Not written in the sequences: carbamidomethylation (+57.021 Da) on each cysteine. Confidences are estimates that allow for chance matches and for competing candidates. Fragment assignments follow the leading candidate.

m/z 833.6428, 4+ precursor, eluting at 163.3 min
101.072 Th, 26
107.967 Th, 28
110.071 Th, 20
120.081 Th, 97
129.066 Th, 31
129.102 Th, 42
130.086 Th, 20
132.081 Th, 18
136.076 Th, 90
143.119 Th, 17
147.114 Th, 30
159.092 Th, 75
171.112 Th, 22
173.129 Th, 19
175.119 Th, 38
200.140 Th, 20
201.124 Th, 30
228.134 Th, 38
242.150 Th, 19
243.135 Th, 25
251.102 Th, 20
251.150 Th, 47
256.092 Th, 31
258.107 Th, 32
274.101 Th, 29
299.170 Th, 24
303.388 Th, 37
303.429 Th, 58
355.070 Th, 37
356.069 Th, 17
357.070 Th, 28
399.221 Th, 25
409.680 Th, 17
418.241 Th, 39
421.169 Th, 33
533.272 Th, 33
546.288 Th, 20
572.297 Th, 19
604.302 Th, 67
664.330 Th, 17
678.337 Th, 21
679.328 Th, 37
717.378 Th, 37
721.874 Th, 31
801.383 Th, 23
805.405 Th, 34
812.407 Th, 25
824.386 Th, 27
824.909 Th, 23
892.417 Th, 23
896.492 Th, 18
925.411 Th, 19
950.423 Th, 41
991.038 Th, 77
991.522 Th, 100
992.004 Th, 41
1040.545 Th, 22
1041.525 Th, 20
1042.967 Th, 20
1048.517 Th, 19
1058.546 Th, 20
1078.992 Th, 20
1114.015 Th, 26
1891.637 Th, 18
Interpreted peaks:
  175.119 y1
  418.241 y4
  533.272 y5
  604.302 y6
  717.378 y7
  892.417 y17(2+)
  1042.967 y19(2+)
  1114.015 y21(2+)
  129.066 b2
  258.107 b3
  101.072 a2
  228.134 internal-GGL
  299.170 internal-GQL
  110.071 immonium H
  136.076 immonium Y
  159.092 immonium W
Candidate: GAEIATTGQLYAAWDGGLDHCSPGWLADGSVR - 90%
Mods: only the fixed ones
Error: +1.7 ppm
Share of listed intensity explained: 30%
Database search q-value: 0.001
Protein: Brevican core protein (BCAN, Q96GW7)
Position in protein: 281-312
Organism: Homo sapiens

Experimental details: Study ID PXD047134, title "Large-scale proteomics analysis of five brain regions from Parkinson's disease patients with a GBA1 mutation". The sample under study is from Homo sapiens. Tissue lysed in 5% SDS, S-Trap digestion with trypsin, nanoUPLC C18 (T3 HSS) 150 min gradient, Q Exactive HFX, data-dependent acquisition Top20. Sample conditions: material: brain tissue; clinical group: idiopathic Parkinson's disease. Digested with trypsin. How were the ions fragmented? By HCD.